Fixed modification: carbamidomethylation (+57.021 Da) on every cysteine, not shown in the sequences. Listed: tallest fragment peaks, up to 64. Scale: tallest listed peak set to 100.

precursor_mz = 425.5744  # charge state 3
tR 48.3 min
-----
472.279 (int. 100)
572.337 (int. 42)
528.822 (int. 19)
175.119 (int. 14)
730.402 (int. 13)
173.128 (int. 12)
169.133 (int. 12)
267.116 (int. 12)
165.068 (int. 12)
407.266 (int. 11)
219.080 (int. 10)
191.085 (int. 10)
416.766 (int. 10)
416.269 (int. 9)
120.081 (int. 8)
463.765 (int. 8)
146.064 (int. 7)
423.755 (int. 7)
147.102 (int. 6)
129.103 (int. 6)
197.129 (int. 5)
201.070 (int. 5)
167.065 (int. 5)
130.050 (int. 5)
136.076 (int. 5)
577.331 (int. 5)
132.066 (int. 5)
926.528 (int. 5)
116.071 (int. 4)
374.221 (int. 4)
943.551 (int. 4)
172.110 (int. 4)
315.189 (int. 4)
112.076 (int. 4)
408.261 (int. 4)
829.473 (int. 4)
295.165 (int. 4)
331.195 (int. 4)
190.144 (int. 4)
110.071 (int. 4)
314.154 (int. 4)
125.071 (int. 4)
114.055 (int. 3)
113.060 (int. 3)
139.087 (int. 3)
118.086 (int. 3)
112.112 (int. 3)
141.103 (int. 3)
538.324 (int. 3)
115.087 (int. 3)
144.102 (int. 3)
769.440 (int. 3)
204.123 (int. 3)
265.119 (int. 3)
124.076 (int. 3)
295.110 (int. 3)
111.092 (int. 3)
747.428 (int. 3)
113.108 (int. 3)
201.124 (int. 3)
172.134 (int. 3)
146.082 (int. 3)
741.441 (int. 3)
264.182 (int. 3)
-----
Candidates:
1) MSIPVTMRAIR: firm
Mods: none
Monoisotopic mass: 1273.6999 Da
Intensity explained: 59%
Cleavages seen: 6 of 10
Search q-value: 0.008
Source protein: Mediator of RNA polymerase II transcription subunit 1 (MED1, Q15648)
Position in protein: 502-512
Taxon: Homo sapiens
Annotation: {"472.279": "y8++", "572.337": "y10++", "528.822": "y9++", "175.119": "y1+", "730.402": "y6-NH3+", "173.128": "internal-SI-CO", "169.133": "internal-PV-CO", "219.080": "b2+", "191.085": "a2+", "463.765": "y8-NH3++", "423.755": "y7++", "197.129": "internal-PV", "201.070": "b2-H2O+", "926.528": "y8-NH3+", "374.221": "y6++", "943.551": "y8+", "315.189": "y8+++", "829.473": "y7-NH3+", "314.154": "b3-H2O+", "747.428": "y6+", "201.124": "internal-SI"}

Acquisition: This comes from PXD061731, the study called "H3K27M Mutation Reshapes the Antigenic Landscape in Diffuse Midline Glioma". Sampled organism(s): Homo sapiens. The peptides were analyzed without enzymatic digestion. Data were collected with HCD fragmentation on Orbitrap Exploris 480.